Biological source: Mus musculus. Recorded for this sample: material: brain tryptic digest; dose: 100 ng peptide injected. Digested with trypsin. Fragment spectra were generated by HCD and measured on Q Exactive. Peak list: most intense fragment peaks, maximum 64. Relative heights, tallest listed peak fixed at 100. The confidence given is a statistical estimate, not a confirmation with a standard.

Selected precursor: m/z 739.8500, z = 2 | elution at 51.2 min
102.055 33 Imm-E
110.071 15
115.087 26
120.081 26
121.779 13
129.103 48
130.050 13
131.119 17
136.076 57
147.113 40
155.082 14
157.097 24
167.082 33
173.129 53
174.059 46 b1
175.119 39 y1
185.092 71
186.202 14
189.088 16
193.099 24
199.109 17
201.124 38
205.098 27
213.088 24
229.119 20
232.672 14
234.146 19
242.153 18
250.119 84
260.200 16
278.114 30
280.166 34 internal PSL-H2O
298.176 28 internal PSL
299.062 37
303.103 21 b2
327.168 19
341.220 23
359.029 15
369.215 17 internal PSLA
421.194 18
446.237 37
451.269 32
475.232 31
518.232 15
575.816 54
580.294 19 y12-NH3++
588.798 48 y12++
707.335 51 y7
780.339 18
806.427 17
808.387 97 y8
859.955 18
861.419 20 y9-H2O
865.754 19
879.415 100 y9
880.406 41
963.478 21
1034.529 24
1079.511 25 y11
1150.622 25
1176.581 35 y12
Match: (ac)-MEPSLATGGSETTR
How sure: firm
Other possibilities: none
Mods: acetylation on the N-terminus | Elemental formula: C59H99N17O25S | Calculated monoisotopic mass: 1477.6719 Da | Error: +9.2 ppm | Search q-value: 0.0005 | From protein: Probable proton-coupled zinc antiporter SLC30A3 (Slc30a3, P97441) | Species: Mus musculus | Observed mass: 1477.685 Da